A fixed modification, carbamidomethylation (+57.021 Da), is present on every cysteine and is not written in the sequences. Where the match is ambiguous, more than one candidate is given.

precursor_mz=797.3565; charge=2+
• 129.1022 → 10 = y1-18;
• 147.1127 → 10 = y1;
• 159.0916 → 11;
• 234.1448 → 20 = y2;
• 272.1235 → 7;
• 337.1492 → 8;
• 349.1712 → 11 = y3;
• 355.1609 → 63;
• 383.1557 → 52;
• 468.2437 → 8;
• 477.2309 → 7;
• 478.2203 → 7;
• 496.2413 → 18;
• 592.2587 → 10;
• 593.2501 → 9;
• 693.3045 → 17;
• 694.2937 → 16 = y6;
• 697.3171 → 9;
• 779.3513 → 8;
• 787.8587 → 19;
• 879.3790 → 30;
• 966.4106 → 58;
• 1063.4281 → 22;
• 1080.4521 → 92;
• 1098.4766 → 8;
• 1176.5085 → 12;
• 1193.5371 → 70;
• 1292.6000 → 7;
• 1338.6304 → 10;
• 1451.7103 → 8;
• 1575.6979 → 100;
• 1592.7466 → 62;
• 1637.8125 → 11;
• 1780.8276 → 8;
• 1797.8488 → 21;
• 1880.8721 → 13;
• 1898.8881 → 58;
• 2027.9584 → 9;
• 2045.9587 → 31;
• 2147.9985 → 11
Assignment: MEKRPEEESEDSK, probability 90%
Modified residues: none; Molecular formula: C63H104N18O28S; Mass error: -0.2 ppm; Matched intensity: 7%; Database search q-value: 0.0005

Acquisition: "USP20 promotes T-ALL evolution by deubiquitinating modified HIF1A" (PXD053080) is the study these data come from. Species sampled: Homo sapiens. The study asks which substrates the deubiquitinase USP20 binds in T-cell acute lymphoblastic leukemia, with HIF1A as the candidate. Conditions of this sample: material: cell lysate immunoprecipitate; genotype: USP20-Flag overexpression; treatment: anti-Flag (USP20-Flag) pull-down. The sample was digested using trypsin. The experiment used Orbitrap Exploris 480 as its mass spectrometer. Peaks come from MaxQuant's processed lists, in which most multiply charged fragments are given as 1+.